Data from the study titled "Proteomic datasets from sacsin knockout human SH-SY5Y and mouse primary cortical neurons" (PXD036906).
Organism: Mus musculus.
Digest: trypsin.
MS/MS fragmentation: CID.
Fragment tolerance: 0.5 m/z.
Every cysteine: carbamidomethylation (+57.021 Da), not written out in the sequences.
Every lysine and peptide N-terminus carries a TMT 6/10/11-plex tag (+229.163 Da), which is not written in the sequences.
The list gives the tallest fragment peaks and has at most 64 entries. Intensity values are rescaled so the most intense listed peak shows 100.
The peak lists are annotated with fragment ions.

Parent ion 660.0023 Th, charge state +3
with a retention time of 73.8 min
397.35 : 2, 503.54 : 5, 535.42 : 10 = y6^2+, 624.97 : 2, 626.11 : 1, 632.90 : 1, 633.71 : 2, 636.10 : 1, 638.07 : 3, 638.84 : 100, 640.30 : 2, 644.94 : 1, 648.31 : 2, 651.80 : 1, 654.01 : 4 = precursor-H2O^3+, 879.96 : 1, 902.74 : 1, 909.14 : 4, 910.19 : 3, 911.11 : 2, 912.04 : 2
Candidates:
1. MAGSAFDFENM[Oxidation]KR, 90%
Mods: oxidation on M11 | Elemental formula: C80[13C]8H138N20[15N]2O25S2 | Calculated mass: 1976.9854 Da | Share of listed intensity explained: 9% | Cleavages seen: 1 of 12 | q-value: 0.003 | Organism: Mus musculus | Neutral mass: 1976.985 Da | Order taken from the database: M1-D7, F8-R13